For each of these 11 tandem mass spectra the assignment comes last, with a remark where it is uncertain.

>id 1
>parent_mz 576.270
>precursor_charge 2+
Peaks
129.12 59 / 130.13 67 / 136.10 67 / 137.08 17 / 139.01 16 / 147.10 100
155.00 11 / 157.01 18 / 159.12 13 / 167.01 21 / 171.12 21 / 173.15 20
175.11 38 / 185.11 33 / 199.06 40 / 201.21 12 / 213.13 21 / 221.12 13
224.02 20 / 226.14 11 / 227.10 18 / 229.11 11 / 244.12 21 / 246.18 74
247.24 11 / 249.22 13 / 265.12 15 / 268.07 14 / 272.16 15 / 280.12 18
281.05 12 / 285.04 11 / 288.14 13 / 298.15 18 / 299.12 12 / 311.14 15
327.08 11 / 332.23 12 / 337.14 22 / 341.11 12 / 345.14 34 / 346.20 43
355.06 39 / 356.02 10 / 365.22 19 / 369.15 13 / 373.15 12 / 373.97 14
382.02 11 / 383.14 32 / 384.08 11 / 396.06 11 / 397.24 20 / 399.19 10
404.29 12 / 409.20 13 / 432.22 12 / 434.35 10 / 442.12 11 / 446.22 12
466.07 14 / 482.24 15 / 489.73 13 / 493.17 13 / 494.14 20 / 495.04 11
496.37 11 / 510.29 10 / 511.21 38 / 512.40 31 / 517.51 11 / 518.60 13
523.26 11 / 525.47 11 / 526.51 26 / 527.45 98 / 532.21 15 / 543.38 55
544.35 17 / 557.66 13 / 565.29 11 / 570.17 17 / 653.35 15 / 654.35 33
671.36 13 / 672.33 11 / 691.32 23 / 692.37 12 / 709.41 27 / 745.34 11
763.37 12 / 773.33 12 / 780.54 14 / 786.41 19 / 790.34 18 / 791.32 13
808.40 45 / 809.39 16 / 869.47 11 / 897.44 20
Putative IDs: {"S[Phospho]PTDQPTVVK": "95%"}
Modified residues: phosphorylation on S1
Molecular formula: C46H79N12O20P
Measured neutral mass: 1150.525 Da
Stretches of unproven order: S1-P2
Assignments: y1-18 (129.12), y1 (147.10), b2-98 (167.01), y2 (246.18), b2 (265.12), b3-98 (268.07), y3 (345.14), b4-98 (383.14), b4-98+i (384.08), y4 (446.22), b5-98 (511.21), p-98^2 (527.45), y5 (543.38), y5+i (544.35), y6 (671.36), y7 (786.41), b8-98 (808.40), b8-98+i (809.39)

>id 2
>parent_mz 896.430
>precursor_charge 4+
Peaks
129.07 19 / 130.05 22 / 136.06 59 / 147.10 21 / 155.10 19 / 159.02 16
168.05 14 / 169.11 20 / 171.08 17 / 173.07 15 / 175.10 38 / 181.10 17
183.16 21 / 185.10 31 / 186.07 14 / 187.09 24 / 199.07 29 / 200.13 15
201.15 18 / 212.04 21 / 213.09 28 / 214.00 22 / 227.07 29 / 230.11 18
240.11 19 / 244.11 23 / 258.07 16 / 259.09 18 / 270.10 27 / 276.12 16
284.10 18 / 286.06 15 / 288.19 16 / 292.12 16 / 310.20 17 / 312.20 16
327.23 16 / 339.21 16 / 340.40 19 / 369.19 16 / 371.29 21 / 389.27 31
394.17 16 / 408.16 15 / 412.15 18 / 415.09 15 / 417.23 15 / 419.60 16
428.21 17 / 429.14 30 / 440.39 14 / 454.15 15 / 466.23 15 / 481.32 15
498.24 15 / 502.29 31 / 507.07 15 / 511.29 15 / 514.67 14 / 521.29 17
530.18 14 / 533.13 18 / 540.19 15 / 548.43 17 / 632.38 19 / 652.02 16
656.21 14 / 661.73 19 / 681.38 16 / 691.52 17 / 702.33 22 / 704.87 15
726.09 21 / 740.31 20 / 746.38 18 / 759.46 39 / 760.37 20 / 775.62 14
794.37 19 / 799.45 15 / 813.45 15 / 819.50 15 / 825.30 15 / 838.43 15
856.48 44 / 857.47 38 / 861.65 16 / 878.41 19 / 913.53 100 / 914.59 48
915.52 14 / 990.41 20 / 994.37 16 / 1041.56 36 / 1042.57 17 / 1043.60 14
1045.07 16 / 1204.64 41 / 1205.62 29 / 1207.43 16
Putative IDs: no peptide assigned
Measured neutral mass: 3581.691 Da

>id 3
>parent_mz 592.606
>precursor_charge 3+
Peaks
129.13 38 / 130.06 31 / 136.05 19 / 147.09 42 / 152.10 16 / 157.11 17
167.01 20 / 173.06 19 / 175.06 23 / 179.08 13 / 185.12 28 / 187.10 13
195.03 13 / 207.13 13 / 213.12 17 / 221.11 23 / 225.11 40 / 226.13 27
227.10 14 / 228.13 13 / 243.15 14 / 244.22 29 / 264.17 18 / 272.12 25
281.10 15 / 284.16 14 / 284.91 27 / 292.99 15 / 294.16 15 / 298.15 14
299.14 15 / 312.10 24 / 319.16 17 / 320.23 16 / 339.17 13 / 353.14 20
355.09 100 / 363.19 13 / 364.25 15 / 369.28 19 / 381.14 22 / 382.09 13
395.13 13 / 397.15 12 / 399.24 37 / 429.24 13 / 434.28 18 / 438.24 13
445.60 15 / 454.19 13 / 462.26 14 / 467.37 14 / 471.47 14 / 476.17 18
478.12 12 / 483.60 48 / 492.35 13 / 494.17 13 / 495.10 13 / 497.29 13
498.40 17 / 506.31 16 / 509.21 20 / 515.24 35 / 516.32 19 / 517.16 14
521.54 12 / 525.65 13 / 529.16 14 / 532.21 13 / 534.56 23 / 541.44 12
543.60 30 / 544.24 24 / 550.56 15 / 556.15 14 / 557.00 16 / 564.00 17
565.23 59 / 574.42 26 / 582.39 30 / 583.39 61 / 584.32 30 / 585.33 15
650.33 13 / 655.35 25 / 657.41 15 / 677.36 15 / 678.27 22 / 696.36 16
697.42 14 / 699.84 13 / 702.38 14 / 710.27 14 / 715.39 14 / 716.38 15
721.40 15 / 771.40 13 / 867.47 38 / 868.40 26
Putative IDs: not identified
Measured neutral mass: 1774.796 Da

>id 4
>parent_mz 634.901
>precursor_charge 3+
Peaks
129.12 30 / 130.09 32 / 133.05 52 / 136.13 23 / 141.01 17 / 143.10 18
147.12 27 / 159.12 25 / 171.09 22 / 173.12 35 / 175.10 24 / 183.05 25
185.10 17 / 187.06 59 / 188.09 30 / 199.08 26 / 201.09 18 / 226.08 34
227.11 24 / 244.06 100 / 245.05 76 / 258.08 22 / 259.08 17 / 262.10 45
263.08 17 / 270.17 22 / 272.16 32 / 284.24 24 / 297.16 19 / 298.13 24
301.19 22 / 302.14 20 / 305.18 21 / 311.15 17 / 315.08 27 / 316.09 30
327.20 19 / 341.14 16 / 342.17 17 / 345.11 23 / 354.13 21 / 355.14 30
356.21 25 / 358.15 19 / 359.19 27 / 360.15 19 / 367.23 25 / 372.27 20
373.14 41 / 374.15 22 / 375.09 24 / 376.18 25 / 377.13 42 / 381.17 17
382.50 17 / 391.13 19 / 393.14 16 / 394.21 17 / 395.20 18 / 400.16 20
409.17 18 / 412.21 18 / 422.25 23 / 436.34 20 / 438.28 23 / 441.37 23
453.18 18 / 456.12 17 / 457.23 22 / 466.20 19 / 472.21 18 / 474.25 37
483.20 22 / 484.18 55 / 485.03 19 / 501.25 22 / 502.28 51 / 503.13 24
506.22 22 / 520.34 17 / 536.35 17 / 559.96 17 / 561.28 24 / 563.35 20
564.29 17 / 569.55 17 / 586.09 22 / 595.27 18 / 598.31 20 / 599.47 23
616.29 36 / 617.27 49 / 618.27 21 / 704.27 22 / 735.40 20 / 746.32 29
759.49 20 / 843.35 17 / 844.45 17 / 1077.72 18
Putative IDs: unidentified
Measured neutral mass: 1901.681 Da

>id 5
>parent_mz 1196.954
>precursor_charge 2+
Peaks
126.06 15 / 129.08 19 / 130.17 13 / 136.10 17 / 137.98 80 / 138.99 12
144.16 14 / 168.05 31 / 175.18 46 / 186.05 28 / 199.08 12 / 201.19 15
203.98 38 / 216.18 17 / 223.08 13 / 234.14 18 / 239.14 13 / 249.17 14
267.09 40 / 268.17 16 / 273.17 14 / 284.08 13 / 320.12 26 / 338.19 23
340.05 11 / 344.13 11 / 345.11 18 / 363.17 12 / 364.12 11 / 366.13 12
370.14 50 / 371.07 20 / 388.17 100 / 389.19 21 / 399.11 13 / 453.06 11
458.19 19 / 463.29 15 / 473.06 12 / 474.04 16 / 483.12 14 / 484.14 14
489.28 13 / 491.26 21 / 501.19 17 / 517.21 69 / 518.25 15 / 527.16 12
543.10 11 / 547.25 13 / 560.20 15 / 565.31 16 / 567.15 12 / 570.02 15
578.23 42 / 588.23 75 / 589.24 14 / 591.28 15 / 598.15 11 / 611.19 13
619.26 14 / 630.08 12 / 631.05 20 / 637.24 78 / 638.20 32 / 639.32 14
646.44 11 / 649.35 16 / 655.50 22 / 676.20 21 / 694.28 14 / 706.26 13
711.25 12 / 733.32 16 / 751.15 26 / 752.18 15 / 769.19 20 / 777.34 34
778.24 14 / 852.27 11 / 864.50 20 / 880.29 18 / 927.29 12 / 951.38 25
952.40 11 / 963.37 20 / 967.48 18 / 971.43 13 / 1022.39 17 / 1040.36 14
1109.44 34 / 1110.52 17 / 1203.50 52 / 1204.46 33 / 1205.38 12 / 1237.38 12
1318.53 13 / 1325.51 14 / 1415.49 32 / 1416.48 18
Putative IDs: {"SYHEAYEPDYGGGYS[Phospho]PSYDR": "98%"}
Modified residues: phosphorylation on S15
Molecular formula: C103H134N25O40P
Measured neutral mass: 2391.893 Da
Stretches of unproven order: S1-H3, Y6-E7, D9-G13, Y14-S15, P16-S17, Y18-D19
Assignments: Imm-Y (136.10), y1 (175.18), a2 (223.08), y2-17 (273.17), b3-18 (370.14), b3 (388.17), b3+i (389.19), y3 (453.06), a4 (489.28), b4 (517.21), b4+i (518.25), a5 (560.20), b5 (588.23), b5+i (589.24), y5 (637.24), y5+i (638.20), y6-98 (706.26), b6-18 (733.32), a7 (852.27), b7 (880.29), y7 (967.48), y10-98 (1040.36), y11-98 (1203.50), y11-98+i (1204.46), b10-18 (1237.38), y12-98 (1318.53), y13-98 (1415.49), y12 (1416.48)

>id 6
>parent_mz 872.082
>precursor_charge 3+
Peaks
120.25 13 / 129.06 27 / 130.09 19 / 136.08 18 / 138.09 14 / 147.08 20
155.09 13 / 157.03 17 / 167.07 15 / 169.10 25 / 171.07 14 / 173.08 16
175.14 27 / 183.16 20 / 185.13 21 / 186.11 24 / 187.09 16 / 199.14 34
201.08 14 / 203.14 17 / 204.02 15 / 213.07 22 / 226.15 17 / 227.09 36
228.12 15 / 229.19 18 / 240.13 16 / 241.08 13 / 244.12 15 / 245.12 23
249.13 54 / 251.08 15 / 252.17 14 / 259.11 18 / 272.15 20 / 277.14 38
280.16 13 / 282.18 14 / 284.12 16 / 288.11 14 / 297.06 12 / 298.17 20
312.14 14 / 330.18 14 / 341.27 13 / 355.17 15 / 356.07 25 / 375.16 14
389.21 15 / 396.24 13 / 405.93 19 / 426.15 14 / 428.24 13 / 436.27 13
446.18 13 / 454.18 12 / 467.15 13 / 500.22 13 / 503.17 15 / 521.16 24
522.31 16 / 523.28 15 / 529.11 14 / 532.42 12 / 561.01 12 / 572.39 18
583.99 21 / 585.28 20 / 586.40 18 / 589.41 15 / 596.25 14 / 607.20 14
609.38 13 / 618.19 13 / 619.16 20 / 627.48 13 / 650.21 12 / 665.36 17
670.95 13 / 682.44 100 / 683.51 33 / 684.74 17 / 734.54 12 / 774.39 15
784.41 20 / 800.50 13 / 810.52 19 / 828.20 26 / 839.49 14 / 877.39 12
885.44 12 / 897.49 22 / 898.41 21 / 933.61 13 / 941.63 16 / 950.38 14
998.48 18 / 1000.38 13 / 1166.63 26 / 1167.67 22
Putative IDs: no confident match
Measured neutral mass: 2613.224 Da

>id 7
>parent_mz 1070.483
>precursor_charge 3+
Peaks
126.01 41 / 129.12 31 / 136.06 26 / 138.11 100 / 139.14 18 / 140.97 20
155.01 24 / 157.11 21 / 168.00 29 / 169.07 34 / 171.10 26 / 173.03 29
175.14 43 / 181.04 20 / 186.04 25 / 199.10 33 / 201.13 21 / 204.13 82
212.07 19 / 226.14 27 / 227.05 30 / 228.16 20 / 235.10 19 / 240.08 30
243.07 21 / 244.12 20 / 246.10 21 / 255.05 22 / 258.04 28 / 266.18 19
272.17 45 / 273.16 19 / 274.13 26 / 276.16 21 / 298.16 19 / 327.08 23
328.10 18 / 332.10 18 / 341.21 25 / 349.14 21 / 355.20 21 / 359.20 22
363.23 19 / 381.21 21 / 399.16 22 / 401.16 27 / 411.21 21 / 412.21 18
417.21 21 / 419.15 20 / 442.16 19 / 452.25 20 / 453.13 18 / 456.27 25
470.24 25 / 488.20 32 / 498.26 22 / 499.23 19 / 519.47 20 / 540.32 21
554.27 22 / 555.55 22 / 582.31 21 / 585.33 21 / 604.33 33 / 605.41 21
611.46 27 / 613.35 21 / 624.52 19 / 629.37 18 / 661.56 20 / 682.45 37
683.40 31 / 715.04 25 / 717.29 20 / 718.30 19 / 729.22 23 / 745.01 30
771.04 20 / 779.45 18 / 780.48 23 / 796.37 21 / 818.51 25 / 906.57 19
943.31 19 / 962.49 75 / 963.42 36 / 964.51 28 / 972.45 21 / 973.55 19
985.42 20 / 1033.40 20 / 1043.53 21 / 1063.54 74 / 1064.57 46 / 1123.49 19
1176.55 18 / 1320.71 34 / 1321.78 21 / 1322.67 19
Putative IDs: no reliable match
Measured neutral mass: 3208.427 Da

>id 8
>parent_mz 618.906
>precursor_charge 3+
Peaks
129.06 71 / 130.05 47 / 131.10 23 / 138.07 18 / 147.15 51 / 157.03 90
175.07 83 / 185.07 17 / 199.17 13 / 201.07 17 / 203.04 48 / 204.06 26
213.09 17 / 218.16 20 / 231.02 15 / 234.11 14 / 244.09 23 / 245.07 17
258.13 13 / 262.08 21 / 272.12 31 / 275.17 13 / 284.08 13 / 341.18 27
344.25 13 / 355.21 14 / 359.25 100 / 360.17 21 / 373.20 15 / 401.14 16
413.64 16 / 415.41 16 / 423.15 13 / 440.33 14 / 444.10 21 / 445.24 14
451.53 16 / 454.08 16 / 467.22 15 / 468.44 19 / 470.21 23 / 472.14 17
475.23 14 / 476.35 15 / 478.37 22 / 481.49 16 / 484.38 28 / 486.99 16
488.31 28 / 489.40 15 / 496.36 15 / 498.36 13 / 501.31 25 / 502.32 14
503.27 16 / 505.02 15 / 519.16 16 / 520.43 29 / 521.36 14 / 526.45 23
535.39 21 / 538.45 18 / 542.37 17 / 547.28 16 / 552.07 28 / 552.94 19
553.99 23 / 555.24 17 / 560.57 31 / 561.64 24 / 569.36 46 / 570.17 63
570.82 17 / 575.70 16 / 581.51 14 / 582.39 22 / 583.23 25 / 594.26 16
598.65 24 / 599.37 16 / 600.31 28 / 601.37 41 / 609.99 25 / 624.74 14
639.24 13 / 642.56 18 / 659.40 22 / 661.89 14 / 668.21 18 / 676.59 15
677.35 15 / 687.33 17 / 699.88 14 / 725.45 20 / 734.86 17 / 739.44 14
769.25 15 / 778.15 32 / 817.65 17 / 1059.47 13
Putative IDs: {"SDSDS[Phospho]SHNEEAKEPDK": "55%", "SDSDSS[Phospho]HNEEAKEPDK": "35%", "SDS[Phospho]DSSHNEEAKEPDK": "10%"}
Measured neutral mass: 1853.696 Da
Assignments, taking the likeliest candidate: y1-18 (129.06), y1 (147.15), a2 (175.07), b2-18 (185.07), b2 (203.04), y2 or a3 (262.08), b3-18 (272.12), y3 (359.25), y3+i (360.17), y4 (488.31), b9^2 (520.43), y11^2 (642.56), y6 (687.33), b13-98^2 (699.88), y14-98^2 or b7-18 (778.15), y9 (1059.47)

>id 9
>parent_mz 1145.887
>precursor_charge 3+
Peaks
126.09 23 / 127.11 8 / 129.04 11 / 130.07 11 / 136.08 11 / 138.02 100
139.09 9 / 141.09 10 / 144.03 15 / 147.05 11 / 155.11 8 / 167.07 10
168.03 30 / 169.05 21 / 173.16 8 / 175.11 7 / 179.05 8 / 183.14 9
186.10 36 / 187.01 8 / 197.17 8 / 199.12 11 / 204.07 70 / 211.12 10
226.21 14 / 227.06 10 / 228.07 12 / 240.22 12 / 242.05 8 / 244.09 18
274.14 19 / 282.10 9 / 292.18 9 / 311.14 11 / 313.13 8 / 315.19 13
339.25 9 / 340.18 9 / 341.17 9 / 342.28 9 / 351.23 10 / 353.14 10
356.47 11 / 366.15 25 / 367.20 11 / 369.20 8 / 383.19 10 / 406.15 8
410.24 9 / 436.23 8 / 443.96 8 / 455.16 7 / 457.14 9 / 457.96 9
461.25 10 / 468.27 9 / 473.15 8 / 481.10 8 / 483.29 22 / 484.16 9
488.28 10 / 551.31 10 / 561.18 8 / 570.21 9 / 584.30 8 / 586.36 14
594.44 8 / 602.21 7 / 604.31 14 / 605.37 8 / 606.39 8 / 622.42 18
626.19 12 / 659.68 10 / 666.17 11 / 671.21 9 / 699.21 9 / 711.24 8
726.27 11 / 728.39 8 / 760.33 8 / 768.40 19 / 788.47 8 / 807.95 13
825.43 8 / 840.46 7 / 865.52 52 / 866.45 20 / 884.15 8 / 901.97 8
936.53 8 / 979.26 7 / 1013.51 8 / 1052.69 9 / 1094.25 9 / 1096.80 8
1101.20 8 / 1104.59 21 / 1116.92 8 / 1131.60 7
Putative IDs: unassigned
Measured neutral mass: 3434.639 Da

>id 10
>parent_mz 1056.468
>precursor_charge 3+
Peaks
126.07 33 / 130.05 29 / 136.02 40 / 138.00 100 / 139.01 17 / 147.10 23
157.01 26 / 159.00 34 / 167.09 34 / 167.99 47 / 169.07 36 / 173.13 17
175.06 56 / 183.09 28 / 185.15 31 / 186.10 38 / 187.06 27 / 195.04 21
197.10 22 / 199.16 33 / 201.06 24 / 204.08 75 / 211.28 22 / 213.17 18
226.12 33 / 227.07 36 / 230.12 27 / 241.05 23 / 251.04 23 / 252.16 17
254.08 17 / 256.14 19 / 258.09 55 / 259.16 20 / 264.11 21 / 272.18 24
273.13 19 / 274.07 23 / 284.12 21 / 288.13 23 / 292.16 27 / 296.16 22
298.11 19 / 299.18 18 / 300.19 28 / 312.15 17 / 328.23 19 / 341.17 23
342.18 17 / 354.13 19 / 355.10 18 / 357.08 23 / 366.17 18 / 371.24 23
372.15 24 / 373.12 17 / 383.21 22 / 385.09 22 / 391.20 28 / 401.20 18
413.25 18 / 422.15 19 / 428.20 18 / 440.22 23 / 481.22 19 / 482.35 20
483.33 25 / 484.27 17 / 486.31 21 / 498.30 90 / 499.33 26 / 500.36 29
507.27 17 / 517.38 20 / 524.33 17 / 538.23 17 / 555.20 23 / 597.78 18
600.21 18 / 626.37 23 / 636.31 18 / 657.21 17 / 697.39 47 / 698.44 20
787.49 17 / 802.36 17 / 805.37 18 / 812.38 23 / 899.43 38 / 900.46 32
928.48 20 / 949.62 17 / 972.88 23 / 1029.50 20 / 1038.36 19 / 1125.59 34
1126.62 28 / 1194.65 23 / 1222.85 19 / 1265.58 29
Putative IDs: unidentified
Measured neutral mass: 3166.382 Da

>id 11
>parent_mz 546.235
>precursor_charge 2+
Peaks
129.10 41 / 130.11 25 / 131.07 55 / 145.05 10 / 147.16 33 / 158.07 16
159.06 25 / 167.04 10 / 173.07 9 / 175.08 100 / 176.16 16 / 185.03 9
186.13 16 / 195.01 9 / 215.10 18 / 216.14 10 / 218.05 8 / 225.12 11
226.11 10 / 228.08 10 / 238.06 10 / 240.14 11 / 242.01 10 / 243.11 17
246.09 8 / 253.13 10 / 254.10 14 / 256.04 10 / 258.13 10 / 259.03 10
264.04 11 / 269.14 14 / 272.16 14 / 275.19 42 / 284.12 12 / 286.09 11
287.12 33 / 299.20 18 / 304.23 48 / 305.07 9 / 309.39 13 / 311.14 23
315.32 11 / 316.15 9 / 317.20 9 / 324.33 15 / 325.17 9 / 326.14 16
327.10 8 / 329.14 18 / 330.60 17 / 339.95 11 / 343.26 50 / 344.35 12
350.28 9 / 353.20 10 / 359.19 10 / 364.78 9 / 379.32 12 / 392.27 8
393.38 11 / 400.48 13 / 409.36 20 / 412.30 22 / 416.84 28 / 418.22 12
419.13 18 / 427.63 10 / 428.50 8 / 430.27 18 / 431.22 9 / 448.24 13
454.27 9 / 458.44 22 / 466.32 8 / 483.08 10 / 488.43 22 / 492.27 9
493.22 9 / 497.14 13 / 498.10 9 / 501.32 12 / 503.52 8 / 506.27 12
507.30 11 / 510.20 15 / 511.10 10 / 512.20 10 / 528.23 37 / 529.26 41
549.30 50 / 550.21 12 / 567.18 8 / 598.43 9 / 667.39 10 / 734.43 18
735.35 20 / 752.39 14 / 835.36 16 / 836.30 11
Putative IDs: {"SATGQHS[Phospho]PAR": "95%"}
Modified residues: phosphorylation on S7
Molecular formula: C40H67N16O18P
Measured neutral mass: 1090.455 Da
Stretches of unproven order: S1-A2, T3-H6
Assignments: a2 (131.07), b2 (159.06), y1 (175.08), b3-18 (242.01), y2 (246.09), y5-98^2 (275.19), b4-18 (299.20), y3 (343.26), y4-98 (412.30), y4 (510.20), y5-98 (549.30), y5-98+i (550.21), y7-98 (734.43), y8-98 (835.36)

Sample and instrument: Sample origin: Mus musculus. Source instrument: Orbitrap Fusion Lumos. Fragments were measured at unit resolution, so match them within 0.5 m/z.